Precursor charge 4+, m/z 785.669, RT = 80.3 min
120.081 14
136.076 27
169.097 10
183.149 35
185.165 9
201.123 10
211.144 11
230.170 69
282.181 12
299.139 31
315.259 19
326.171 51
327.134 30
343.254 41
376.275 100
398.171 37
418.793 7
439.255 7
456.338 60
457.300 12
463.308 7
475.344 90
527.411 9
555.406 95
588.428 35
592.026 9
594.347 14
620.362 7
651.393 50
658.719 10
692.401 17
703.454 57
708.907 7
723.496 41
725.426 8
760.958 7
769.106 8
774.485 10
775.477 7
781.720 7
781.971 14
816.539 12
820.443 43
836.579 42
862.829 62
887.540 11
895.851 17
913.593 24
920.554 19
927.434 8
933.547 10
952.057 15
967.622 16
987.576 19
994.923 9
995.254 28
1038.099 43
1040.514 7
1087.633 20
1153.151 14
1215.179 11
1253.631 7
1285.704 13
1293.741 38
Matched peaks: immonium F (120.081); immonium Y (136.076); intact tag (230.170); a(2) (299.139); int PLD (326.171); b(2) (327.134); y(1) (376.275); b(3) (398.171); int PLDL (439.255); y(6)^2+ (457.300); y(2) (475.344); y(3) (588.428); y(4) (703.454); y(5) (816.539); y(6) (913.593)
Candidates, best first:
* YYALC[Carbamidomethyl]GFGGVLSC[Carbamidomethyl]GLTHTAVVPLDLVK[TMT6plex] - probable
Formula: C141[13C]4H228N33[15N]O39S2 | Intensity explained: 37% | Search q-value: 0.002 | Source protein: Solute carrier family 25 member 3 (Slc25a3, Q8VEM8) | Location: 59-85 | Precursor neutral mass: 3138.647 Da

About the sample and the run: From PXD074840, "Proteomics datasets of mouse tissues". Material from Mus musculus was analysed. The sample: strain: C57BL/6N; sex: male and female mixed in TMT set. Enzyme used for proteolysis: trypsin. MS instrument: Orbitrap Exploris 240 | fragmentation: HCD.